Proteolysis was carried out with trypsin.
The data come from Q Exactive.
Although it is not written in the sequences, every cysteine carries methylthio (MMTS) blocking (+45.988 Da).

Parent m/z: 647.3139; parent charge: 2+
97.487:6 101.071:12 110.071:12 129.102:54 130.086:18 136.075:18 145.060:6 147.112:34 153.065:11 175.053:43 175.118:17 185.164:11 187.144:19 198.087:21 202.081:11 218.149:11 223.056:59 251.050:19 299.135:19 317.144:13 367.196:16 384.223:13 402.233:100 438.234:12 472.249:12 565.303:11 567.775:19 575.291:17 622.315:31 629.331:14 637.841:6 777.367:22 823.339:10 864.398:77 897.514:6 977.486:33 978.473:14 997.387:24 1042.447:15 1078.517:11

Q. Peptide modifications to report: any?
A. No reportable modification.

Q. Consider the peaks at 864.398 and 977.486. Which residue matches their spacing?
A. The observed gap, 113.088, agrees with the residue mass of leucine or isoleucine (L/I), 113.084.

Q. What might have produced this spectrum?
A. GSATLSMAHAGYK - 99%

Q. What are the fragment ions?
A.
mz,ion
110.071,imm H
129.102,y1-H2O
130.086,y1-NH3
136.075,imm Y
145.060,b2
147.112,y1
198.087,b3-H2O
299.135,b4-H2O
317.144,b4
367.196,y3
438.234,y4
575.291,y5
777.367,y7
864.398,y8
977.486,y9